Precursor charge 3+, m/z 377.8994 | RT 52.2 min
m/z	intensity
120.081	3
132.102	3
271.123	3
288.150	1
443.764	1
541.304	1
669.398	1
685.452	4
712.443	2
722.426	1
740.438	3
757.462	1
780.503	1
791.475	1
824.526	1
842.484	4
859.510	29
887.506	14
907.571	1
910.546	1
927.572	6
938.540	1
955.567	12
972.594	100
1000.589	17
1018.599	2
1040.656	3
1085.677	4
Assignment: MRPRKAFLL, 99%
Mods: none; Molecular formula: C52H90N16O10S; Mass error: +1.5 ppm; Matched intensity: 80%; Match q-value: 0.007; Protein match: Protein disulfide-isomerase A4 (PDIA4, P13667); Observed mass: 1130.676 Da; Order taken from the database: M1-R2, P3-R4
Explained peaks:
- 972.594: a_8
- 859.510: a_7
- 1000.589: b_8
- 887.506: b_7
- 132.102: y_1
- 120.081: F immonium
- 740.438: b_6
- 271.123: b_2-NH3
- 712.443: a_6
- 669.398: b_5
- 541.304: b_4
- 288.150: b_2
- 722.426: b_6-H2O

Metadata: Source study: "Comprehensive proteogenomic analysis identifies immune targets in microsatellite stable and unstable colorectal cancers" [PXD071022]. Origin (species): Homo sapiens. Sample details: material: primary tumor tissue (colon); clinical group: colorectal adenocarcinoma; extract: HLA class I peptides (W6/32 immunoprecipitation). Prep note: protease digestion skipped. Instrument for these spectra: Orbitrap Ascend.